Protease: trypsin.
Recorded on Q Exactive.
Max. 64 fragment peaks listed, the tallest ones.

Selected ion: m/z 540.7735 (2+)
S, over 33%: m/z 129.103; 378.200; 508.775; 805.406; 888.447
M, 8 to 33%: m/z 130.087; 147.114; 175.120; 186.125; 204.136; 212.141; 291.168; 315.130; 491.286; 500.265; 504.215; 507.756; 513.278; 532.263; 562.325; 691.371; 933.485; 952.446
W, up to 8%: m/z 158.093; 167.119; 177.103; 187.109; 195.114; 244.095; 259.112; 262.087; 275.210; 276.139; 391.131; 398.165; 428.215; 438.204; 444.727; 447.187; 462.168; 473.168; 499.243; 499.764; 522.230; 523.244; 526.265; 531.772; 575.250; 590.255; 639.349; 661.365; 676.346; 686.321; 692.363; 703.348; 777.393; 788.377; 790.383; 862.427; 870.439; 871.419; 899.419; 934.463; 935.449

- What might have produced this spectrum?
  KM[+15.9949]NEALSSGK [0.99]

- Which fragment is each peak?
  147.114 is y1+ | 204.136 is y2+ | 291.168 is y3+ | 378.200 is y4+ | 491.286 is y5+ | 562.325 is y6+ | 691.371 is y7+ | 805.406 is y8+ | 952.446 is y9+ | 276.139 is b2+ | 590.255 is b5+ | 703.348 is b6+ | 790.383 is b7+ | 129.103 is y1-H2O+ | 130.087 is y1-NH3+ | 186.125 is y2-H2O+ | 187.109 is y2-NH3+ | 788.377 is y8-NH3+ | 888.447 is y9-CH4SO+ | 212.141 is b2-CH4SO+ | 259.112 is b2-NH3+ | 526.265 is b5-CH4SO+ | 639.349 is b6-CH4SO+ | 686.321 is b6-NH3+ | 870.439 is b9-CH4SO+ | 508.775 is precursor-CH4SO++ | 531.772 is precursor-H2O++ | 532.263 is precursor-NH3++ | 244.095 is NE internal | 262.087 is M[+15.9949]N internal | 315.130 is NEA internal | 391.131 is M[+15.9949]NE internal | 428.215 is NEAL internal | 462.168 is M[+15.9949]NEA internal

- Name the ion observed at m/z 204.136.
  That's y2+ at m/z 204.136, in other words the last 2 residues (GK), charge 1+.

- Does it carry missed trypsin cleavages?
  Yes, 1; the enzyme did not cut after K1.

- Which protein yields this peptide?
  Uncharacterized protein (AXX17_At4g34080, A0A178UYH6), residues 328 to 337; it is shared, with other genes numbering 6.

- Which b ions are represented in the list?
  b2, b5, b6 and b7.